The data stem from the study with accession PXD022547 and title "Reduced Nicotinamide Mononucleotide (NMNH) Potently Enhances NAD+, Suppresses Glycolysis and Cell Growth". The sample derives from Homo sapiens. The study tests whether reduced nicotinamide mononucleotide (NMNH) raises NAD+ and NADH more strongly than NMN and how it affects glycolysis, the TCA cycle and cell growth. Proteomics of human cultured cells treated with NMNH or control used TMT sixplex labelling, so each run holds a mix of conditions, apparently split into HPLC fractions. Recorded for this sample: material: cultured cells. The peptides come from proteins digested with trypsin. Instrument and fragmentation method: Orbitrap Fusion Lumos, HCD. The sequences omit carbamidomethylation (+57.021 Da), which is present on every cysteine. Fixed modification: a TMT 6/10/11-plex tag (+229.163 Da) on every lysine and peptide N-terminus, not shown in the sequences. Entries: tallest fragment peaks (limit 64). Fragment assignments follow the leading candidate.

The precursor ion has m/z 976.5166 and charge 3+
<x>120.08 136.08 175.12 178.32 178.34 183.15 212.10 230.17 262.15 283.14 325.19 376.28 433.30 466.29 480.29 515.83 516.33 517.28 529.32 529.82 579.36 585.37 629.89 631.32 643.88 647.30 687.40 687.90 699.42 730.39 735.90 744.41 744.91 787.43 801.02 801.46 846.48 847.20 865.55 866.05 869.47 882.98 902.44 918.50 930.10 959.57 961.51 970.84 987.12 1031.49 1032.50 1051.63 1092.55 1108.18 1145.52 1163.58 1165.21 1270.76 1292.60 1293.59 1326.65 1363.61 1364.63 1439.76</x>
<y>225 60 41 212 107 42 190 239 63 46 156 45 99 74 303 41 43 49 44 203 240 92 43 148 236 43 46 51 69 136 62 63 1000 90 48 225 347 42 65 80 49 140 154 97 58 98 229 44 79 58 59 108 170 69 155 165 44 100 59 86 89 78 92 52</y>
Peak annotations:
* 175.12 = y1+
* 262.15 = y2+
* 585.37 = y5+
* 699.42 = y6+
* 846.48 = y7+
* 961.51 = y8+
* 1092.55 = y9+
* 1163.58 = y10+
* 1326.65 = y11+
* 1439.76 = y12+
* 959.57 = b4+
* 480.29 = b4++
* 529.82 = b5++
* 579.36 = b6++
* 643.88 = b7++
* 687.40 = b8++
* 744.91 = b9++
* 801.46 = b10++
* 882.98 = b11++
* 918.50 = b12++
* 735.90 = b9-H2O++
* 970.84 = parent-NH3+++
* 212.10 = int NP
* 325.19 = int NPI
* 120.08 = imm. F
* 136.08 = imm. Y
* 230.17 = whole tag
* 687.90 = b8++ iso1
Interpretation: KGWEVVESDLYAMN[Deamidated]FNPIISR (99%)
Chemical formula: C128[13C]8H209N29[15N]2O38S; Backbone bonds with an ion: 15 of 20; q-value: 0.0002; Source protein: NAD(P)H dehydrogenase [quinone] 1 (NQO1, P15559); Residues: 33-53; Measured neutral mass: 2926.528 Da; Stretches of unproven order: K1-E4, P17-I19